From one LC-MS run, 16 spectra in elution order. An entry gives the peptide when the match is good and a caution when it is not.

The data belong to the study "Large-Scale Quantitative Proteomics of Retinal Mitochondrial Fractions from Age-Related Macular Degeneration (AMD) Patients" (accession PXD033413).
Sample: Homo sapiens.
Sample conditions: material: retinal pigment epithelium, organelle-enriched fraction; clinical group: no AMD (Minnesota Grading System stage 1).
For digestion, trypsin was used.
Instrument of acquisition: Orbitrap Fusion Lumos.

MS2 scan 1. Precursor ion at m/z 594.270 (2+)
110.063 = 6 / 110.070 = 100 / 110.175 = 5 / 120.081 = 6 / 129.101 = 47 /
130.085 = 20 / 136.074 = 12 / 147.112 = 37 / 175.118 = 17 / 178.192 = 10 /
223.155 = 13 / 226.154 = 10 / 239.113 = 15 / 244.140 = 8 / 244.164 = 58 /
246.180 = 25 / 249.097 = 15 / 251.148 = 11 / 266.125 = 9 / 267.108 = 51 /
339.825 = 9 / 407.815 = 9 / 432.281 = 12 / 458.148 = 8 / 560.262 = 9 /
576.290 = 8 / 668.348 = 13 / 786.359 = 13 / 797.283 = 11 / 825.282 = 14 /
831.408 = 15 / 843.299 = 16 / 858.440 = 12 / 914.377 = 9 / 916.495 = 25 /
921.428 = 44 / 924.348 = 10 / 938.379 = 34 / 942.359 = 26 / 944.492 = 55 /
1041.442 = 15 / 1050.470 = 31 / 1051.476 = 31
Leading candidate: HES[Formyl]QMDSVVK
Confidence: 80%
Alternatives: n/a
What each peak is:
  110.07 Imm-H
  267.11 b2+
  129.10 y1-H2O+
  921.43 y8+
  147.11 y1+
  1051.48 y9+ isotope
  1050.47 y9+
  942.36 b8+
  246.18 y2+
  130.09 y1-NH3+
  843.30 b7+
  249.10 b2-H2O+
  239.11 a2+
  825.28 b7-H2O+
  432.28 y4+
  924.35 b8-H2O+

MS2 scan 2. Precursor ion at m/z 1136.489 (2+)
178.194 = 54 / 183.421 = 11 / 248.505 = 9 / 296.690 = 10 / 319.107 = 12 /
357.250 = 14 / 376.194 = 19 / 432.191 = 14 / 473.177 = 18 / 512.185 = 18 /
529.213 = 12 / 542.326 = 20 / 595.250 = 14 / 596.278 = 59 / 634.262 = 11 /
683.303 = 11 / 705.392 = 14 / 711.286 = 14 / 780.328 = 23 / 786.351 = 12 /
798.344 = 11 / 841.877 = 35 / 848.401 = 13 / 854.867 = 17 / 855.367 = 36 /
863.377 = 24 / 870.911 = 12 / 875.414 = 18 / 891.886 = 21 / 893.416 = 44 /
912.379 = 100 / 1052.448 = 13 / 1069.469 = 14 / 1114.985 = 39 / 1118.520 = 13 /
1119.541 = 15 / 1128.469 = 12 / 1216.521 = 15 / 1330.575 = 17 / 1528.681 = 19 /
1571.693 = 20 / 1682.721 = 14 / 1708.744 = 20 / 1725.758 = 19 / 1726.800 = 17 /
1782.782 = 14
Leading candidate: GGGGNFGPGPGSNFR[Deamidated]GGSDGYGSGR
Confidence: 40%
Alternatives: n/a
What each peak is:
  912.38 y10+
  596.28 y6+
  855.37 b11+
  863.38 y18++
  780.33 b10-H2O+
  891.89 y19++
  1708.74 y18-NH3+
  1571.69 y16+
  376.19 y4+
  1725.76 y18+
  473.18 b6-NH3+
  854.87 y18-NH3++
  1330.58 y13+
  1216.52 y12+
  1069.47 y11+
  1782.78 y19+
  1052.45 y11-NH3+
  529.21 b7-H2O+
  786.35 y16++
  683.30 b9-H2O+
  798.34 b10+

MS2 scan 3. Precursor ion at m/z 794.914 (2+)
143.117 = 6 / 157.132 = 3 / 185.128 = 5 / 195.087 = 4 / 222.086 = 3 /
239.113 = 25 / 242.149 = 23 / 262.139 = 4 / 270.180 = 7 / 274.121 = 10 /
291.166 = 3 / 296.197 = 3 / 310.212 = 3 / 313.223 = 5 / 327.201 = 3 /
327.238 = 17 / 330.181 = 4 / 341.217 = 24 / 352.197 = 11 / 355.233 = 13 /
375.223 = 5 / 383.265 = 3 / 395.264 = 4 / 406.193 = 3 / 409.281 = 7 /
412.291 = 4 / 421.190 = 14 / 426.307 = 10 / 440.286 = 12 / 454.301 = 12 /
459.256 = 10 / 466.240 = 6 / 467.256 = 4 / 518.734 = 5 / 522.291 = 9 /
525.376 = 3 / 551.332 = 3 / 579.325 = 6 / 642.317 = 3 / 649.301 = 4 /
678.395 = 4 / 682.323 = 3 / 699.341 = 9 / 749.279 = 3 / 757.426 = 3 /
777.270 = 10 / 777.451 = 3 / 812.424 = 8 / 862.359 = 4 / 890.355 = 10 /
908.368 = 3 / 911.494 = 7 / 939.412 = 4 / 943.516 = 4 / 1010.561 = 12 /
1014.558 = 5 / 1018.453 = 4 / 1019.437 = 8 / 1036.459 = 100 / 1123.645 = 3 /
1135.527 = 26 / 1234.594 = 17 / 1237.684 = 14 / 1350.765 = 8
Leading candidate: unassigned

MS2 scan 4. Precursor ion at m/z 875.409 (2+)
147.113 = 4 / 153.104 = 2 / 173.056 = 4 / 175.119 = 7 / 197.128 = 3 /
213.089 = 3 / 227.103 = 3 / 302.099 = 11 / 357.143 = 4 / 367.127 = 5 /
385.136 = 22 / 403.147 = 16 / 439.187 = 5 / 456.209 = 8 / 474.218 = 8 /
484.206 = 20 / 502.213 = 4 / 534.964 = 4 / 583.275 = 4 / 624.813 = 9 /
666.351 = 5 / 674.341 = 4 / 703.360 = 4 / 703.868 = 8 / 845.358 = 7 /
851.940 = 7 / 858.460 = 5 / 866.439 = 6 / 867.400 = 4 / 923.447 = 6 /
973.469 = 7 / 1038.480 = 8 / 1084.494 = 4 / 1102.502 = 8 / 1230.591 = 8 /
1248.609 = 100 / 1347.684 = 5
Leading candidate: N[Deamidated]GETVPIDEQFDKEK
Confidence: 98%
Alternatives: n/a
What each peak is:
  1248.61 y10+
  385.14 b4-H2O+
  484.21 b5-H2O+
  403.15 b4+
  302.10 b3+
  624.81 y10++
  1038.48 y8+
  1230.59 y10-H2O+
  474.22 a5+
  923.45 y7+
  666.35 y5+
  1347.68 y11+
  674.34 y11++
  1084.49 b10+
  583.28 int PIDEQ
  502.21 b5+
  147.11 y1+
  173.06 b2+
  197.13 int VP

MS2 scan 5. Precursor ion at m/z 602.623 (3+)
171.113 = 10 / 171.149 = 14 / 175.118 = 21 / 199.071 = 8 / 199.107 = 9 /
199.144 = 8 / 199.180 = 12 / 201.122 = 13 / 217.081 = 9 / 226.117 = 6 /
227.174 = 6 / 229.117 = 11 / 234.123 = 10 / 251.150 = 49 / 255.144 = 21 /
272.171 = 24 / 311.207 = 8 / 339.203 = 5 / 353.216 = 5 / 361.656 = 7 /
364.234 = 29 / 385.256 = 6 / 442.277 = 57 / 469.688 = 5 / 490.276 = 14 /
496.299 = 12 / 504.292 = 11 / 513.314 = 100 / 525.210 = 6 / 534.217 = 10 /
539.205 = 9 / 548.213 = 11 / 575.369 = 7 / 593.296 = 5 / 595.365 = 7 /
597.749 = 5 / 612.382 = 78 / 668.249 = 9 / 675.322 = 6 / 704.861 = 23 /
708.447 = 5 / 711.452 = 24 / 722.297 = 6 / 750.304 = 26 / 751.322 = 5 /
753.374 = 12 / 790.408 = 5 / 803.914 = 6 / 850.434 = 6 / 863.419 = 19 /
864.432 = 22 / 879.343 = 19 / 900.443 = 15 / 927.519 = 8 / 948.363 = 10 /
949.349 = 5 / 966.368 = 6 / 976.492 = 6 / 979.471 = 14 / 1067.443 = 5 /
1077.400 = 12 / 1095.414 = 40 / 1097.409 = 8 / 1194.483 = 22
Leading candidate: GQD[Dehydrated]HC[Carbamidomethyl]GIESEVVAGIPR
Confidence: 80%
Alternatives: GQDHC[Carbamidomethyl]GIE[Dehydrated]SEVVAGIPR - 5%
What each peak is for the leading candidate:
  513.31 y5+
  612.38 y6+
  442.28 y4+
  1095.41 b10+
  750.30 b7+
  272.17 y2+
  711.45 y7+
  1194.48 b11+
  175.12 y1+
  255.14 y2-NH3+
  879.34 b8+
  171.15 int VV-CO
  201.12 int EV-CO
  1077.40 b10-H2O+
  753.37 y14-H2O++
  548.21 b10++
  229.12 int EV
  948.36 b9-H2O+
  171.11 int GI
  217.08 int ES
  539.21 b10-H2O++
  927.52 y9+
  199.14 int VV
  199.07 int ES-H2O
  966.37 b9+
  385.26 y3+
  949.35 b9-NH3+
  597.75 b11++
  339.20 int AGIP

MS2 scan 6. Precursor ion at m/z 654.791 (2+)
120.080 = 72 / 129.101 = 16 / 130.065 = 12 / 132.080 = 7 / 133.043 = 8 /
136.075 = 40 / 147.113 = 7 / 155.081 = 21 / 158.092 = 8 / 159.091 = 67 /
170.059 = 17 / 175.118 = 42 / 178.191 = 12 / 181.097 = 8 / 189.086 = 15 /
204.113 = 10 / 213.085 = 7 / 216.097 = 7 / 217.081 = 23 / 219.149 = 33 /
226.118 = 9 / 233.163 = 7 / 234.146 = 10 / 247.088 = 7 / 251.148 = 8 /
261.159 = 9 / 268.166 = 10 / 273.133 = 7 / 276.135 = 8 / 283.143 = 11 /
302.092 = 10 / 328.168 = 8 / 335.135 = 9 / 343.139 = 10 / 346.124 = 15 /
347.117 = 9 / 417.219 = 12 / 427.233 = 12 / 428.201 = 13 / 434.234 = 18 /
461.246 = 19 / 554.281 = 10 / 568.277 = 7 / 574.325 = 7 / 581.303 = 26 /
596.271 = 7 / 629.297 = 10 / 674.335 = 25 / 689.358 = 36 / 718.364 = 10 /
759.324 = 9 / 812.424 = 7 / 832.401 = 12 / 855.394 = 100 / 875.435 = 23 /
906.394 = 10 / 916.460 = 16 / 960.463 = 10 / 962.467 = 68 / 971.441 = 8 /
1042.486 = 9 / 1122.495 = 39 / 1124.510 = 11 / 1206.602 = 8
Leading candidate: WC[Carbamidomethyl]SWS[Formyl]LSQAR
Confidence: 90%
Alternatives: n/a
What each peak is:
  962.47 y8+
  159.09 Imm-W
  175.12 y1+
  1122.50 y9+
  689.36 y6+
  875.44 y7+
  461.25 y4+
  347.12 b2+
  133.04 Imm-C(cam)
  158.09 y1-NH3+
  574.33 y5+

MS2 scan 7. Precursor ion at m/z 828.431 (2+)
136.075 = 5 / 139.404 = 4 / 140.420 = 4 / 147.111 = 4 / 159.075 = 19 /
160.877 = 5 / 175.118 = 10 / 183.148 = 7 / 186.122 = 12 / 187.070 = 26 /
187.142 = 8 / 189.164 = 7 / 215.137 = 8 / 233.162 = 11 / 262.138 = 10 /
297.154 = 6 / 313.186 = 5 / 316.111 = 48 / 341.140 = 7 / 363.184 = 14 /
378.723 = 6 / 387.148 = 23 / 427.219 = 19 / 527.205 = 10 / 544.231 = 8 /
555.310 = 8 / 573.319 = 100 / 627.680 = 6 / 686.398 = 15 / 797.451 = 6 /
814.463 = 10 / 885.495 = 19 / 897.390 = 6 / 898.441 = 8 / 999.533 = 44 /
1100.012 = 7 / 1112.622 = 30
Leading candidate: DAEARIN[Deamidated]AQLPLTDK
Confidence: 90%
Alternatives: n/a
What each peak is:
  573.32 y5+
  316.11 b3+
  187.07 b2+
  387.15 b4+
  159.08 a2+
  885.50 y8+
  686.40 y6+
  363.18 y3+
  814.46 y7+
  262.14 y2+
  215.14 int LT
  187.14 int LT-CO
  555.31 y5-H2O+
  313.19 int AQL
  147.11 y1+

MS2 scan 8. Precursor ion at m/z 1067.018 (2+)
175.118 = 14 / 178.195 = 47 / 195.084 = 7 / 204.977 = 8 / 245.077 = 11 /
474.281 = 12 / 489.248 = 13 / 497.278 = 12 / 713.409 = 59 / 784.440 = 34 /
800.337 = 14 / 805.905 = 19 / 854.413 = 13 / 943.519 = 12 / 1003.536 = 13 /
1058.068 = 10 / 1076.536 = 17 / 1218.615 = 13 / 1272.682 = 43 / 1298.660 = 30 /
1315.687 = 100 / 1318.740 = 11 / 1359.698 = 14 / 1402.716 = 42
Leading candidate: VADEGTSASPGGYR[Deamidated]APAALWR
Confidence: 40%
Alternatives: n/a
What each peak is:
  1315.69 y12+
  713.41 y6+
  1402.72 y13+
  784.44 y7+
  1298.66 y12-NH3+
  800.34 b9-H2O+
  175.12 y1+
  489.25 int YR[Deamidated]AP
  474.28 y3+
  245.08 int DE

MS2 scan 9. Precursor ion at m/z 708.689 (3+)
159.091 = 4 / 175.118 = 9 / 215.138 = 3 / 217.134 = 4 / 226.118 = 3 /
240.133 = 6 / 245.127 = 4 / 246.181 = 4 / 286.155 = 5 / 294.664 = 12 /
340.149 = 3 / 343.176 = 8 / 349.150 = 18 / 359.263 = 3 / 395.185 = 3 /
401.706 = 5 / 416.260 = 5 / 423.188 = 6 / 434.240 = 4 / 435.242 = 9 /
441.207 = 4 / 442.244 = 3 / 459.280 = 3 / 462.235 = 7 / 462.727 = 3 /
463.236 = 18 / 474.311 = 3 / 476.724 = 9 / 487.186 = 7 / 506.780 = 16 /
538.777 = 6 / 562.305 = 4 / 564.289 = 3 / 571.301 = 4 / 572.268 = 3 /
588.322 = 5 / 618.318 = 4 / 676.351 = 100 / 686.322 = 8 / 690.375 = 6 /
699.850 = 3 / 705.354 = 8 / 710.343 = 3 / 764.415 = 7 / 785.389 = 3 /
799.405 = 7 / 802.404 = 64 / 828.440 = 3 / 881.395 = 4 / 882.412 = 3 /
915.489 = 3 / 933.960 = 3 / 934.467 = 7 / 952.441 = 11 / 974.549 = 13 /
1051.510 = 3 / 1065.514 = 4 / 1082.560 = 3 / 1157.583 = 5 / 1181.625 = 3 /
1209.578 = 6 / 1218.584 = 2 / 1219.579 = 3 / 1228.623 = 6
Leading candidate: GTVPFWAHAGNAIPSSDQIR
Confidence: 90%
Alternatives: n/a
What each peak is:
  802.40 y7+
  175.12 y1+
  705.35 y6+
  934.47 y17++ isotope
  240.13 b3-H2O+
  1209.58 b12+
  1228.62 y12+
  416.26 y3+
  401.71 y7++
  1157.58 y11+
  618.32 y5+
  159.09 Imm-W
  710.34 y14-NH3++
  933.96 y17++
  1082.56 y10-H2O+
  915.49 y8+

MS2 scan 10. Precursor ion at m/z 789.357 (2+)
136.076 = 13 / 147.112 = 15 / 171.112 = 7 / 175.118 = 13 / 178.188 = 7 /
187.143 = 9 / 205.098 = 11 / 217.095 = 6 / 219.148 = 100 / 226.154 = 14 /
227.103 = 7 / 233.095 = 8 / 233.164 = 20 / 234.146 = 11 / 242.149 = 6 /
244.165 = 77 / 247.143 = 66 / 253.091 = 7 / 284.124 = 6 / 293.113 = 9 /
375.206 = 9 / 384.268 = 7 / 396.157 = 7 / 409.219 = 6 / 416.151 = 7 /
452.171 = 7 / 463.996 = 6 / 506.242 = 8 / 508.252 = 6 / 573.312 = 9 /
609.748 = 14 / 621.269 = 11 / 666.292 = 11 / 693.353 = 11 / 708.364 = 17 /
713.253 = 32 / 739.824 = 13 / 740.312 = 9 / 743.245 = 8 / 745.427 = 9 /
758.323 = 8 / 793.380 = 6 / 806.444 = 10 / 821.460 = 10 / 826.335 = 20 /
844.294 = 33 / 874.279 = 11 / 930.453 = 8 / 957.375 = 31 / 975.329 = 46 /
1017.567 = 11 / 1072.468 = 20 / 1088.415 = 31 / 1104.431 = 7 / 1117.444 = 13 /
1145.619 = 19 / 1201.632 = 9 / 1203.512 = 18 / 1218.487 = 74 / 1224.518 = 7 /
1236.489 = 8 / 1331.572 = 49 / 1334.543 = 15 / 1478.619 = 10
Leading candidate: VFITD[Dehydrated]DFHDMMPK
Confidence: 45%
Alternatives: VFITDD[Dehydrated]FHDMMPK - 45%
What each peak is for the leading candidate:
  219.15 a2+
  244.17 y2+
  1218.49 y10+
  247.14 b2+
  1331.57 y11+
  1072.47 b9+
  1203.51 b10+
  1334.54 b11+
  147.11 y1+
  226.15 y2-H2O+
  609.75 y10++
  1117.44 y9+
  739.82 y12++
  621.27 y5+
  666.29 y11++
  375.21 y3+
  740.31 y6-H2O+
  506.24 y4+
  758.32 y6+
  253.09 int HD

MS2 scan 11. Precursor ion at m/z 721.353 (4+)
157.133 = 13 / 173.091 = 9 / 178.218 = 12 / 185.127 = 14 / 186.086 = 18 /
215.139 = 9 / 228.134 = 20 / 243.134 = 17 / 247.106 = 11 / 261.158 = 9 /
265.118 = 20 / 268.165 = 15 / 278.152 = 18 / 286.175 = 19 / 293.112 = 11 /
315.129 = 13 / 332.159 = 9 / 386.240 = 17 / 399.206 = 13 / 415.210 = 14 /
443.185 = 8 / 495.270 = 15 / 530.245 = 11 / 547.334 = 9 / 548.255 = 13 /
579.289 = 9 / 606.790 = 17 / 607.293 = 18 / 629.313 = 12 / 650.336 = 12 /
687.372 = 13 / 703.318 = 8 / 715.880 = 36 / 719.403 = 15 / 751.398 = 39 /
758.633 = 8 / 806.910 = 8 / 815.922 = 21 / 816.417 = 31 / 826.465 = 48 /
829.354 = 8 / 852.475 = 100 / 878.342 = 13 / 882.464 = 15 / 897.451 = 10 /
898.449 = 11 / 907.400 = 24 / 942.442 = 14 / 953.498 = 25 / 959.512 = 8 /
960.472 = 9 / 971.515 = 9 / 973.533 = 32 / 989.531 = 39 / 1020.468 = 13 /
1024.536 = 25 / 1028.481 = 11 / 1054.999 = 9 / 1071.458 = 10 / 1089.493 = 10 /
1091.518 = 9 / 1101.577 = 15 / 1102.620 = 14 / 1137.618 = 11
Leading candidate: LATMMVQGQEYEAGGS[Formyl]VIHPLNLHMK
Confidence: 85%
Alternatives: n/a
What each peak is:
  852.48 y7+
  751.40 y14++
  989.53 y8+
  715.88 y13++
  816.42 y15++ isotope
  815.92 y15++
  228.13 int VQ
  265.12 int EY-CO
  286.18 b3+
  278.15 y2+
  186.09 int QG
  268.17 b3-H2O+
  495.27 y8++
  415.21 y3+
  942.44 b9-H2O+
  1102.62 y9+
  185.13 b2+
  687.37 y12++
  157.13 a2+
  399.21 b4-H2O+
  315.13 int GQE
  548.26 b5+
  629.31 b6-H2O+
  530.25 b5-H2O+
  293.11 int EY
  897.45 y16++
  1089.49 b10+
  173.09 int AT
  960.47 b9+
  443.19 int QGQE
  806.91 y15-H2O++

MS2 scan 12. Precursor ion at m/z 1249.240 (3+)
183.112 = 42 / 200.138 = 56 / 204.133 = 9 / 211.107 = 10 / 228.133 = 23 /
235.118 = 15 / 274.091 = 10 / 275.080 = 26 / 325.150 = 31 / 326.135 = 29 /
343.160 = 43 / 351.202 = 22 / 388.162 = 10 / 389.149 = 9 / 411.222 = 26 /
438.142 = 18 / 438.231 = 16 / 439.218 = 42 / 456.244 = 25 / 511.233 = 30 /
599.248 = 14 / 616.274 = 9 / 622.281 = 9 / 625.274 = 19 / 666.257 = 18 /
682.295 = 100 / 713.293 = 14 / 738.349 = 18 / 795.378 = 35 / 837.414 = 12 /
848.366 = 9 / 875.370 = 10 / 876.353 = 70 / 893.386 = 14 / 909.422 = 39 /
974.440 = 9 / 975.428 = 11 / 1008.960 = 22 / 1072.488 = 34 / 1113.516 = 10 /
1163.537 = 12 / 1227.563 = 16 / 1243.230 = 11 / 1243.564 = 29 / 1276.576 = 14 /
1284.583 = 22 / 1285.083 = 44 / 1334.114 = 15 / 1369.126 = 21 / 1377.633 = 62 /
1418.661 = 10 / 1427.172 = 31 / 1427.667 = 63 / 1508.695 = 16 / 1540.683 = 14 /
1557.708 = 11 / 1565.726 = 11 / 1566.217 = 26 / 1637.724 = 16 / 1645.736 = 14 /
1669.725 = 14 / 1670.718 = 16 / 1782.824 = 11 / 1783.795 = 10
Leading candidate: QVDLC[Carbamidomethyl]NYVSVNGATAHPHIEND[Dehydrated]GTVYNIGNC[Carbamidomethyl]FGK
Confidence: 60%
Alternatives: QVDLC[Carbamidomethyl]NYVSVNGATAHPHIENDGT[Dehydrated]VYNIGNC[Carbamidomethyl]FGK - 25%
What each peak is for the leading candidate:
  682.30 y6+
  876.35 b7-NH3+
  1427.67 y27++ isotope
  1377.63 y26++
  200.14 a2+
  1285.08 y24++ isotope
  343.16 b3+
  439.22 b4-NH3+
  909.42 y8+
  795.38 y7+
  1072.49 y9+
  1427.17 y27++
  325.15 b3-H2O+
  511.23 y4+
  1243.56 precursor-NH3+++
  326.14 b3-NH3+
  1566.22 y29++ isotope
  275.08 int C[Carbamidomethyl]N
  456.24 b4+
  228.13 b2+
  1284.58 y24++
  1008.96 y18++
  351.20 y3+
  1369.13 y26-NH3++
  625.27 y5+
  438.14 int C[Carbamidomethyl]NY
  1670.72 y15+ isotope
  438.23 b4-H2O+
  1227.56 y23++
  1508.70 y28++
  235.12 int HP
  1334.11 y25++
  1540.68 y14+
  713.29 b6-NH3+
  1669.73 y15+
  599.25 b5-NH3+
  893.39 b7+
  1645.74 y30++
  1163.54 y21++
  1243.23 precursor-H2O+++
  975.43 b8-NH3+
  1565.73 y29++
  211.11 b2-NH3+
  875.37 b7-H2O+
  388.16 int LC[Carbamidomethyl]N
  1418.66 y27-NH3++
  974.44 b8-H2O+
  389.15 int DLC[Carbamidomethyl]
  616.27 b5+
  204.13 y2+

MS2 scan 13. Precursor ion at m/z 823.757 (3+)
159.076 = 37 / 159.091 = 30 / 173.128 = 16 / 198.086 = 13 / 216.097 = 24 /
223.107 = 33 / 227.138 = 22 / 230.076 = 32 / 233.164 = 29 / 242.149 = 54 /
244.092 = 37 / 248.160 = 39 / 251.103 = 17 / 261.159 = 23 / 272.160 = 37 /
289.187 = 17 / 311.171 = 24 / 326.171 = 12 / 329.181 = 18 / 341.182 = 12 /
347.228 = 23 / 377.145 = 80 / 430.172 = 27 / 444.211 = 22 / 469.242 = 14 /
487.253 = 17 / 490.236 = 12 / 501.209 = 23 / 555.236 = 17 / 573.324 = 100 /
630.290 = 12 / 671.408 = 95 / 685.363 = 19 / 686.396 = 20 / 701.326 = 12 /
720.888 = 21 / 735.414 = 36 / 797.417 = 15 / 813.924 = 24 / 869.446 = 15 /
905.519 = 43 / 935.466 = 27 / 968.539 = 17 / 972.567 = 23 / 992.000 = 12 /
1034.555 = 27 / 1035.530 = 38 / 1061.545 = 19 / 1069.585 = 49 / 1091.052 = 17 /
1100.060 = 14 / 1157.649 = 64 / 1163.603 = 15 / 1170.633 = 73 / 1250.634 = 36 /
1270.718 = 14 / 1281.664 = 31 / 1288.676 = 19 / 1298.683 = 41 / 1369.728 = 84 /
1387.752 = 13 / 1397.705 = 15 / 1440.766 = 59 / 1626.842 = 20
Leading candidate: SALQSINEWAAQTTD[Dehydrated]GKLPEVTK
Confidence: 85%
Alternatives: n/a
What each peak is:
  573.32 y5+
  1369.73 y13+
  1170.63 y11+
  1440.77 y14+
  242.15 int LQ
  1069.59 y10+
  1298.68 y12+
  248.16 y2+
  1035.53 y19++
  272.16 b3+
  159.08 b2+
  244.09 int NE
  1281.66 y12-NH3+
  159.09 Imm-W
  935.47 y17++
  430.17 int NEW
  311.17 int LQS-H2O
  216.10 int QS
  813.92 y15++
  501.21 int NEWA
  347.23 y3+
  444.21 int SINE
  720.89 y14++
  1626.84 y15+
  685.36 y13++
  329.18 int LQS
  1091.05 y20-NH3++
  487.25 b5+
  968.54 y9+
  869.45 y16-H2O++
  469.24 b5-H2O+
  198.09 int QS-H2O
  992.00 y18++
  326.17 int PEV

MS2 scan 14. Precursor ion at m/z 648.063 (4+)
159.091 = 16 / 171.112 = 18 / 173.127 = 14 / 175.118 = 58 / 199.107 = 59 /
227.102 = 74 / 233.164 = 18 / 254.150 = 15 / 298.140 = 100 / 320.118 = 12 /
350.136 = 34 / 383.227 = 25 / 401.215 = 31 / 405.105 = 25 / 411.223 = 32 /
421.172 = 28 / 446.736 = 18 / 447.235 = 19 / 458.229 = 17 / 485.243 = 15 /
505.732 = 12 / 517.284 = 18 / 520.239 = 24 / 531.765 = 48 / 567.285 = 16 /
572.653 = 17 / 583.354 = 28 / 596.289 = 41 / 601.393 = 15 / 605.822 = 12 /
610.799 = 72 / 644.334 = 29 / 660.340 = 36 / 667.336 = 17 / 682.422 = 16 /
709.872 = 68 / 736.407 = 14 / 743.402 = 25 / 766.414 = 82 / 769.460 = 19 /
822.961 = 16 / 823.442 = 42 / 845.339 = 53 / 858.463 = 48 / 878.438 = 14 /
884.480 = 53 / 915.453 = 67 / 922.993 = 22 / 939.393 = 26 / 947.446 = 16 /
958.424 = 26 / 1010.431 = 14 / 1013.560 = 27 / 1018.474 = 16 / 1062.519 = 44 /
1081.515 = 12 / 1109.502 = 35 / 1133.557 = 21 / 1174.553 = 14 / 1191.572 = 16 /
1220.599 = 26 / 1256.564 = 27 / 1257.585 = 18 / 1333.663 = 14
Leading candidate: VANILHDDC[Carbamidomethyl]AFLSAFGDVS[Formyl]KPER
Confidence: 90%
Alternatives: n/a
What each peak is:
  610.80 y11++
  915.45 y8+
  175.12 y1+
  531.77 y9++
  1062.52 y9+
  1109.50 b10+
  401.22 y3+
  644.33 y5+
  1256.56 b11+
  1220.60 y11+
  743.40 y6+
  1133.56 y10+
  171.11 b2+
  667.34 y12++
  458.23 y8++
  567.29 y10++
  878.44 b8+
  1333.66 y12+

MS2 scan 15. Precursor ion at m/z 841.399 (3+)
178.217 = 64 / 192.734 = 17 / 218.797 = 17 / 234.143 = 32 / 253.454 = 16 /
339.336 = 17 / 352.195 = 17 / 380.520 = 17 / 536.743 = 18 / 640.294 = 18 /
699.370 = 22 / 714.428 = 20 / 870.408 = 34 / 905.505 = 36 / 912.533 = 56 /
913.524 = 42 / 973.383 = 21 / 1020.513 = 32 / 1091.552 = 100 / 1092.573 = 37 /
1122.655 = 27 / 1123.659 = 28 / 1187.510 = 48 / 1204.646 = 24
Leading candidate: ITHFNQEMADMIADSLKDDLSK
Confidence: 90%
Alternatives: n/a
What each peak is:
  1091.55 y10+
  1187.51 b10+
  870.41 b7+
  1020.51 y9+
  234.14 y2+
  1204.65 y11+
  536.74 b9++
  352.20 b3+

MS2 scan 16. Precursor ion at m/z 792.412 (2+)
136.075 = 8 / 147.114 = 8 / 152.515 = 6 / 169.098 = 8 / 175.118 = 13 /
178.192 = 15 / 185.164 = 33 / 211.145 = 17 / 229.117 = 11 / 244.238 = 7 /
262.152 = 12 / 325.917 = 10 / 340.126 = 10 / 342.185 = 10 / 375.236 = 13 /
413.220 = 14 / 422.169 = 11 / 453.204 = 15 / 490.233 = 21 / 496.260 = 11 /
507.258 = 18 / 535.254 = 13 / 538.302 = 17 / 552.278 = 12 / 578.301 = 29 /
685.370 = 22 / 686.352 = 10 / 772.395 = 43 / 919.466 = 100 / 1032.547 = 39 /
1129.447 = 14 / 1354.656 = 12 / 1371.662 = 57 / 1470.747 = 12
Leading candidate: LVD[Dehydrated]QNIFSFYLSR
Confidence: 85%
Alternatives: n/a
What each peak is:
  919.47 y7+
  1371.66 y11+
  772.40 y6+
  1032.55 y8+
  185.16 a2+
  685.37 y5+
  538.30 y4+
  175.12 y1+
  375.24 y3+
  535.25 b5-NH3+
  1354.66 y11-NH3+
  552.28 b5+
  1470.75 y12+
  262.15 y2+
  340.13 int D[Dehydrated]QN
  686.35 y11++
  136.08 Imm-Y